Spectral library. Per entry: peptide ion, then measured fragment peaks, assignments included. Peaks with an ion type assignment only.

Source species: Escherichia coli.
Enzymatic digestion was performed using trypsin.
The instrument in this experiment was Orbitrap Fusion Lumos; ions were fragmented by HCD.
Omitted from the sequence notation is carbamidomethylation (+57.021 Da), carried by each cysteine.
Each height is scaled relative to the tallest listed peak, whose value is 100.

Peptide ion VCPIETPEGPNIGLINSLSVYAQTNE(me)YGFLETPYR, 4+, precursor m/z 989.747
(260.107,49) b(2)
(340.188,22) internal PIE
(435.237,88) y(3)
(441.236,14) internal PIET
(470.245,15) b(4)
(536.285,92) y(4)
(599.288,38) b(5)
(608.306,11) internal PEGPNI
(665.328,65) y(5)
(682.325,17) b(6)-H2O
(700.336,64) b(6)
(778.412,68) y(6)
(925.481,24) y(7)
(926.431,17) b(8)
(933.442,18) y(15)^2
(982.503,100) y(8)
(1145.566,62) y(9)
(1183.571,12) y(20)^2
(1194.550,16) b(11)
(1288.627,17) y(10)
(1307.635,24) b(12)
(1325.167,12) y(23)^2
(1364.657,13) b(13)
(1402.668,29) y(11)
(1477.740,20) b(14)
(1503.715,24) y(12)
(1631.774,14) y(13)
(1865.872,11) y(15)
Assignment confidence: 0.90